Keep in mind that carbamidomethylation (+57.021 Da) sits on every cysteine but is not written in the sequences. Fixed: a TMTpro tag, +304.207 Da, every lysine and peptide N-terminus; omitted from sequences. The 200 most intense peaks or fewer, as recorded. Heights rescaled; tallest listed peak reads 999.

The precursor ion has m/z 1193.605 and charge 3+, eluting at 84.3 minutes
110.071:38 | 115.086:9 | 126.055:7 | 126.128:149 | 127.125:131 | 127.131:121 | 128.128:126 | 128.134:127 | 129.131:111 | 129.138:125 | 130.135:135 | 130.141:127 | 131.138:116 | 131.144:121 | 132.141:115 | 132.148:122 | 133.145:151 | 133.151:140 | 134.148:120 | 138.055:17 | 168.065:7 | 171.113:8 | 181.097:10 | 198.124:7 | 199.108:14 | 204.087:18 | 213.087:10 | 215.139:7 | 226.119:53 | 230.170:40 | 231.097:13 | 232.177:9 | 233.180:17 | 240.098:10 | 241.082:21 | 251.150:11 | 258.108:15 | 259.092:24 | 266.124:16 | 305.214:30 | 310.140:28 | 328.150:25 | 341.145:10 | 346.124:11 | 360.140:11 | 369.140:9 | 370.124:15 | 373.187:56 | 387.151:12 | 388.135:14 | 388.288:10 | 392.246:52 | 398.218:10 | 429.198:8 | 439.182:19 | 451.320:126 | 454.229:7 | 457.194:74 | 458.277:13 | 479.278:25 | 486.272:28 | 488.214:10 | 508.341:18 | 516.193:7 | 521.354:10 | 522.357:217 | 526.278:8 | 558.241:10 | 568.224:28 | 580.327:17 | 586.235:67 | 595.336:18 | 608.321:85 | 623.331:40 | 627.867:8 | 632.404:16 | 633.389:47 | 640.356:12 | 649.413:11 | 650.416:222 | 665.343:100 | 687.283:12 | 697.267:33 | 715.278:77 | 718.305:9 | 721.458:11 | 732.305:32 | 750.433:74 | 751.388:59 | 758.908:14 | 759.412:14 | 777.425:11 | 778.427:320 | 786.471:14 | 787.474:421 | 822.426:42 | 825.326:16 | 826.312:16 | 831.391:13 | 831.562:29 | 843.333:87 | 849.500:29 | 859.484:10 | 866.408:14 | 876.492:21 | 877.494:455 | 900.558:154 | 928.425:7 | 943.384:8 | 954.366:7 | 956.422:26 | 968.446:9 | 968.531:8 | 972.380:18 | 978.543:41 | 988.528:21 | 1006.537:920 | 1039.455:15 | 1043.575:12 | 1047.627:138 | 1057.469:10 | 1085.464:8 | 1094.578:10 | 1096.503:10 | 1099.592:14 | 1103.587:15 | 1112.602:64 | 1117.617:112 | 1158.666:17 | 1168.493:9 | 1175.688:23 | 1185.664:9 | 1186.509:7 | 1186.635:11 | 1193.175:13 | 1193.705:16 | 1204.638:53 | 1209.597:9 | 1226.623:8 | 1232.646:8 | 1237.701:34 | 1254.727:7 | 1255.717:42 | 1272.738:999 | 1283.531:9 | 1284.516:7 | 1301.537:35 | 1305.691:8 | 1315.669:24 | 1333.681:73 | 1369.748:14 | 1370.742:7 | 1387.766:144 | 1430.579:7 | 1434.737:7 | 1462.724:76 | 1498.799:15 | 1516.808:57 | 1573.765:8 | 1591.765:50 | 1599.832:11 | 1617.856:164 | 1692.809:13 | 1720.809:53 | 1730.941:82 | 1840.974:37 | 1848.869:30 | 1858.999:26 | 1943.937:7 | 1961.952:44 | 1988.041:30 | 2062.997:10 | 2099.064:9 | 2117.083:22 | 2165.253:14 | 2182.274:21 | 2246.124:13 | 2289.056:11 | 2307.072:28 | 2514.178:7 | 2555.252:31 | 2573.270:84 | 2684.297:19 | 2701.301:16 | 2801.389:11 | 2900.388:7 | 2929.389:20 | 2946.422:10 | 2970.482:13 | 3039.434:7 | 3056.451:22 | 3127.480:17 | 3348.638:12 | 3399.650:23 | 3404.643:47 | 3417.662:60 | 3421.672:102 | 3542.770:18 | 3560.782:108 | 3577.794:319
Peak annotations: 110.071 -> imm. H; 126.128 -> reporter ion; 127.125 -> reporter ion; 127.131 -> reporter ion; 128.128 -> reporter ion; 128.134 -> reporter ion; 129.131 -> reporter ion; 129.138 -> reporter ion; 130.135 -> reporter ion; 130.141 -> reporter ion; 131.138 -> reporter ion; 131.144 -> reporter ion; 132.141 -> reporter ion; 132.148 -> reporter ion; 133.145 -> reporter ion; 133.151 -> reporter ion; 134.148 -> reporter ion; 171.113 -> internal-GL; 181.097 -> internal-PT-H2O; 198.124 -> internal-PQ-CO; 199.108 -> internal-PT; 213.087 -> internal-DP; 215.139 -> internal-LT; 226.119 -> internal-PQ; 231.097 -> internal-TE; 240.098 -> internal-EQ-H2O; 241.082 -> internal-EE-H2O; 251.150 -> internal-LH; 258.108 -> internal-EQ; 259.092 -> internal-EE; 266.124 -> internal-HQ; 305.214 -> whole tag; 310.140 -> internal-EPT-H2O; 328.150 -> internal-EPT; 341.145 -> internal-DPQ; 346.124 -> internal-TED; 360.140 -> internal-TEE; 369.140 -> internal-EEQ-H2O; 370.124 -> internal-EEE-H2O; 373.187 -> internal-PQF; 387.151 -> internal-EEQ; 388.135 -> internal-EEE; 392.246 -> b1; 398.218 -> internal-FLH; 451.320 -> y1; 457.194 -> internal-EPTE; 479.278 -> b2; 486.272 -> internal-PQFL; 488.214 -> internal-DPQF; 516.193 -> internal-EEEQ; 522.357 -> y2; 526.278 -> internal-QFLH; 580.327 -> a3; 586.235 -> internal-PTEEE; 608.321 -> b3; 623.331 -> internal-PQFLH; 632.404 -> y3-H2O; 633.389 -> y3-NH3; 650.416 -> y3; 665.343 -> b4; 715.278 -> internal-PTEEEE; 750.433 -> a5; 751.388 -> internal-PQFLHQ; 758.908 -> y10 2+; 759.412 -> y10 2+ isotope; 778.427 -> b5; 787.474 -> y4; 849.500 -> a6; 859.484 -> b6-H2O; 877.494 -> b6; 900.558 -> y5; 978.543 -> a7; 988.528 -> b7-H2O; 1006.537 -> b7; 1047.627 -> y6; 1103.587 -> b8; 1158.666 -> y7-NH3; 1175.688 -> y7; 1186.635 -> b9-H2O; 1204.638 -> b9; 1255.717 -> y8-NH3; 1272.738 -> y8; 1305.691 -> a10; 1315.669 -> b10-H2O; 1333.681 -> b10; 1369.748 -> y9-H2O; 1370.742 -> y9-H2O isotope; 1387.766 -> y9; 1434.737 -> a11; 1462.724 -> b11; 1498.799 -> y10-H2O; 1516.808 -> y10; 1573.765 -> b12-H2O; 1591.765 -> b12; 1599.832 -> y11-H2O; 1617.856 -> y11; 1692.809 -> a13; 1720.809 -> b13; 1730.941 -> y12; 1840.974 -> y13-H2O; 1848.869 -> b14; 1858.999 -> y13; 1943.937 -> b15-H2O; 1961.952 -> b15; 1988.041 -> y14; 2062.997 -> b16; 2099.064 -> y15-H2O; 2117.083 -> y15; 2246.124 -> y16; 2289.056 -> b18-H2O; 2307.072 -> b18; 2514.178 -> b20-H2O; 2555.252 -> y19-H2O; 2573.270 -> y19; 2684.297 -> y20-H2O; 2801.389 -> y21; 2929.389 -> b23; 3039.434 -> b24-H2O
Plausible peptides:
1) SSEGLVEPTEEEEQLTEDPQFLHQAK: 99%
Modified residues: only the fixed ones | Explained intensity: 82% | Bonds covered: 25 of 25 | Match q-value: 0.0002 | Source protein: Synapse-associated protein 1 (Syap1, A6K2N4) | Residues: 39-64 | Organism: Rattus norvegicus | Neutral mass: 3577.793 Da

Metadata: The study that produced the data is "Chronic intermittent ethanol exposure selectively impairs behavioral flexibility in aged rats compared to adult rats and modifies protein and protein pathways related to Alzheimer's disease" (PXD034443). Sample origin: Rattus norvegicus. Recorded for this sample: material: hippocampus; time: young adult (8 weeks old at start); tmt mix: ethanol gavage and water gavage rats; fraction: 8. The peptides come from proteins digested with trypsin. Acquisition was done on Q Exactive HF.